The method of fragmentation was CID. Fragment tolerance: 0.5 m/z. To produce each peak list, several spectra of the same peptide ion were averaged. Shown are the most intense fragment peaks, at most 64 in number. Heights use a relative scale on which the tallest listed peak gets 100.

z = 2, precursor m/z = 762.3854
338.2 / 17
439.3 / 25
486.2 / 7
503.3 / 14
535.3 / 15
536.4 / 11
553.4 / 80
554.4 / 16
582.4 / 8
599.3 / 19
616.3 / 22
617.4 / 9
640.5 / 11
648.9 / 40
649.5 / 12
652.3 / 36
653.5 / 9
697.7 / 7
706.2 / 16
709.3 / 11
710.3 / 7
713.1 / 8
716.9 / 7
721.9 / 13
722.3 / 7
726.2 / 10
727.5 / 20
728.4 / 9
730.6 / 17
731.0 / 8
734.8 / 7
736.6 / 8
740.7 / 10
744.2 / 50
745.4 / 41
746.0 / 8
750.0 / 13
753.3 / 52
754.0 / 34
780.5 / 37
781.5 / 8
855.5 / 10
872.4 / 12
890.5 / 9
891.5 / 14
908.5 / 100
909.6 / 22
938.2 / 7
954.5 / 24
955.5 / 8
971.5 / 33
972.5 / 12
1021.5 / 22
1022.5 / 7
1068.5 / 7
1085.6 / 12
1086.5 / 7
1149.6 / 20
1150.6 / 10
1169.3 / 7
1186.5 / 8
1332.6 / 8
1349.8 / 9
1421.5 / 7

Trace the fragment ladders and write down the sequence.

The uncharged mass of the precursor at m/z 762.3854 (2+) is 1522.756 Da.

Beginning at water plus a proton (19.018), read the y ions from the C-terminus:
y2 338.2: +319.2 = possibly R + Y
y3 439.3: +101.1 = T
y4 553.4: +114.1 = N
y5 652.3: +98.9 = V
y6 780.5: +128.2 = K/Q
y7 908.5: +128.0 = K/Q
y8 1021.5: +113.0 = L/I
y9 1149.6: +128.1 = K/Q
Whole peptide (MH+) minus the last y ion: 374.2 = an open gap

b-ion ladder, read starting at the N-terminus, from a single proton (1.007):
b ion 503.3: +502.3 = an open gap
b ion 616.3: +113.0 = L/I
b ion 744.2: +127.9 = K/Q
b ion 872.4: +128.2 = K/Q
b ion 971.5: +99.1 = V
b ion 1085.6: +114.1 = N
b ion 1186.5: +100.9 = T
b ion 1349.8: +163.3 = Y
Taking water and the last b ion from MH+ leaves 156.0 = R

Sequence with mass gaps: <gap 374.2>(K/Q)L(K/Q)(K/Q)VNTYR. Mass does not tell L from I, so L stands for either.

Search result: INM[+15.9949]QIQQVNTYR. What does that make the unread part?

The gap of 374.2 is INM[+15.9949], calculated 374.162.
Total: 1522.756 Da calculated, 1522.756 Da from the precursor.

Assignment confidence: very high
Ion assignments: 338.2 is y2+, 439.3 is y3+, 553.4 is y4+, 652.3 is y5+, 780.5 is y6+, 908.5 is y7+, 1021.5 is y8+, 1149.6 is y9+, 648.9 is y10++, 706.2 is y11++, 503.3 is b4+, 616.3 is b5+, 744.2 is b6+, 872.4 is b7+, 971.5 is b8+, 1085.6 is b9+, 1186.5 is b10+, 1349.8 is b11+, 535.3 is y4-H2O+, 890.5 is y7-H2O+, 891.5 is y7-NH3+, 486.2 is b4-NH3+, 599.3 is b5-NH3+, 727.5 is b6-NH3+, 855.5 is b7-NH3+, 954.5 is b8-NH3+, 1068.5 is b9-NH3+, 1332.6 is b11-NH3+, 753.3 is parent-H2O++, 554.4 is y4+ iso1, 617.4 is b5+ iso1, 728.4 is b6-NH3+ iso1, 781.5 is y6+ iso1, 909.6 is y7+ iso1, 955.5 is b8-NH3+ iso1, 972.5 is b8+ iso1, 1022.5 is y8+ iso1, 1086.5 is b9+ iso1, 1150.6 is y9+ iso1